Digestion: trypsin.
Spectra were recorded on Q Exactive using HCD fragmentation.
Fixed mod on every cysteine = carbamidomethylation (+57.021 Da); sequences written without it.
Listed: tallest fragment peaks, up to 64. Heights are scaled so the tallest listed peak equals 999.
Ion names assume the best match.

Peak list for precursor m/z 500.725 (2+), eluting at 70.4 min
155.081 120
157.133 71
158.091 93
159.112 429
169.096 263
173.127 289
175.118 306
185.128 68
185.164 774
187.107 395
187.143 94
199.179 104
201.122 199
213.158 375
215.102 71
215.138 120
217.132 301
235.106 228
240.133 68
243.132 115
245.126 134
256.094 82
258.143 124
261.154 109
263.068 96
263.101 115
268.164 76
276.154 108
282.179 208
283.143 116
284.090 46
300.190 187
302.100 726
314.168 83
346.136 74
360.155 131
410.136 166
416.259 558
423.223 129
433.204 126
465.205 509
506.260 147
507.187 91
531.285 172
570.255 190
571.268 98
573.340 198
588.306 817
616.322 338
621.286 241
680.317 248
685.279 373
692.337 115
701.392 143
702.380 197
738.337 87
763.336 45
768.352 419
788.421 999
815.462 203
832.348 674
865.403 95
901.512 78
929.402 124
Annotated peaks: 276.154 (y2 +EK) | 423.223 (y3 +F) | 570.255 (y4 +M(ox)) | 685.279 (y5 +D) | 832.348 (y6 +F) | 929.402 (y7 +P) | 465.205 (y7^2) | 169.096 (b2 +AP) | 258.143 (y2-18) | 506.260 (y4-64) | 621.286 (y5-64) | 768.352 (y6-64) | 865.403 (y7-64) | 433.204 (y7-64^2)
ID: APFDM(ox)FEK (confidence 0.99)
Explained intensity: 24% | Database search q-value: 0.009 | Measured neutral mass: 999.435 Da